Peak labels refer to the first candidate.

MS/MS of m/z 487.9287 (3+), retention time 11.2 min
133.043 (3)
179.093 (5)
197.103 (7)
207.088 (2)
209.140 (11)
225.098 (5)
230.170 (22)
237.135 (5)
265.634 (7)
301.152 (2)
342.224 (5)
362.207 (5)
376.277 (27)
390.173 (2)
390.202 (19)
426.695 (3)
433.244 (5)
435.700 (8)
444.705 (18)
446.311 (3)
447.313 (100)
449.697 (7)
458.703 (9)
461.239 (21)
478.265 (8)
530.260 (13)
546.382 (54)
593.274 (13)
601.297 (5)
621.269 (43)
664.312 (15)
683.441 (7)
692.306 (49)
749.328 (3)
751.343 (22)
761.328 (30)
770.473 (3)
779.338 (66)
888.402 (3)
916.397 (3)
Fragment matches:
y1 +K(tmt): 376.277
y2 +A: 447.313
y3 +V: 546.382
y4 +H: 683.441
y4^2: 342.224
y5 +S: 770.473
b1 +(tmt)-C(cam): 390.202
b2 +A: 461.239
b3 +C(cam): 621.269
b4 +A: 692.306
b5 +S: 779.338
b6 +H: 916.397
b6^2: 458.703
b5-18: 761.328
b6-18^2: 449.697
a1: 362.207
a2: 433.244
a3: 593.274
a4: 664.312
a5: 751.343
a6: 888.402
internal-SH-28: 197.103
internal-SH-18: 207.088
internal-HV-28: 209.140
internal-SH: 225.098
internal-HV: 237.135
Imm-C(cam): 133.043
tag ion: 230.170
Suggested sequence: (tmt)-C(cam)AC(cam)ASHVAK(tmt) 0.99
Monoisotopic mass: 1460.7634 Da; Error: +0.6 ppm; Bond coverage: 8 of 8; Source protein: Drebrin (Dbn1, Q07266); Organism: Rattus norvegicus; Neutral mass: 1460.764 Da

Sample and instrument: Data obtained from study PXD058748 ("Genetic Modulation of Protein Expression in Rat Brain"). This sample is of Rattus norvegicus origin. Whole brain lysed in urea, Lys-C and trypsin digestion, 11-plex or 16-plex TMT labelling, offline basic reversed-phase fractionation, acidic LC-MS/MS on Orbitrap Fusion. Conditions of this sample: material: whole brain. Digestion: trypsin. The measurements used Orbitrap Fusion as the mass spectrometer and HCD for fragmentation.